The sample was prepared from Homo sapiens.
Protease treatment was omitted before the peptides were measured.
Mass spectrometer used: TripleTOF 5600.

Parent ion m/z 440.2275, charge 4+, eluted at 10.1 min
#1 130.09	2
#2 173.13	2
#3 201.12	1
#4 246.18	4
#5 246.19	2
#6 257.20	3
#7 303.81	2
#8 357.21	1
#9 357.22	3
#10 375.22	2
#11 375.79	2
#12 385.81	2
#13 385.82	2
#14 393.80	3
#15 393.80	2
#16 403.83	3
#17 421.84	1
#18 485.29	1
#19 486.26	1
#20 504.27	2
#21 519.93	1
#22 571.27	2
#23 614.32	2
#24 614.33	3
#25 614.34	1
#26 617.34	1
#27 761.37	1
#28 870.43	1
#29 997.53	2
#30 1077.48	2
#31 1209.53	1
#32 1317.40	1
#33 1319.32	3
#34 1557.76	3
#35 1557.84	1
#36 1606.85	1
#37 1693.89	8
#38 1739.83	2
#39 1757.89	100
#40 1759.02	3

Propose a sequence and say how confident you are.
SLRQEM[+15.9949]HKDLEEVK - 0.99

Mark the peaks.
246.18 → y2
375.22 → y3
504.27 → y4
617.34 → y5
997.53 → y8
1557.76 → y12
519.93 → y12+++
201.12 → b2
357.22 → b3
614.33 → b5
761.37 → b6
571.27 → b9++
130.09 → y1-NH3
357.21 → y3-H2O
486.26 → y4-H2O
1606.85 → y13-CH4SO
173.13 → a2
1757.89 → precursor

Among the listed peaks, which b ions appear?
b2, b3, b5, b6 and b9.